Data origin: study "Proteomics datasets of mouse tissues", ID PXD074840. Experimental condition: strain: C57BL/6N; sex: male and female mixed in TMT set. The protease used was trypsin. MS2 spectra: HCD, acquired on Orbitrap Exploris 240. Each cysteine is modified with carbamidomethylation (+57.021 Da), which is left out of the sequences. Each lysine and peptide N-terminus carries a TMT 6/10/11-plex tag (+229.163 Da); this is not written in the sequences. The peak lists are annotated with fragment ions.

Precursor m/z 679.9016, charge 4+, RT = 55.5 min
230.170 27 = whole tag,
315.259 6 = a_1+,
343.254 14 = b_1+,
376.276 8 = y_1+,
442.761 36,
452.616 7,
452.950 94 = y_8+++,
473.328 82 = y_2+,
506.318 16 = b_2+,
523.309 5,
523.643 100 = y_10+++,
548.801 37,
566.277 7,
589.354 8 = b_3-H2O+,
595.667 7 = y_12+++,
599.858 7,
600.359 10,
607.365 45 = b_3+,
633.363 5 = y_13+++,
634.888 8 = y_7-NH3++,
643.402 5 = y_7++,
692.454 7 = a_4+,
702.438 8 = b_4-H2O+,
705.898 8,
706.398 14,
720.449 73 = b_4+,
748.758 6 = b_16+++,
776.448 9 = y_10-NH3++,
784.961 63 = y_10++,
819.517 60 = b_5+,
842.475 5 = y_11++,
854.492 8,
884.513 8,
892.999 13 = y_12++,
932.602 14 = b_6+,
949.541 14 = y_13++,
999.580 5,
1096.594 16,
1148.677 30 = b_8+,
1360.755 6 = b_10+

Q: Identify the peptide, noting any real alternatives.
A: LYTLVLTDPDAPSRKDPK, probability 99%

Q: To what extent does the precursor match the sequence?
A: The calculated m/z equals 679.9018; accordingly, the error equals -0.2 ppm.

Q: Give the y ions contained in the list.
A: y1, y2, y7, y8, y10, y11, y12 and y13.

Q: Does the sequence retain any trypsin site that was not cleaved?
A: 2, on the C-terminal side of R14 and K15.

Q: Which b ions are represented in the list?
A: b1, b2, b3, b4, b5, b6, b8, b10 and b16.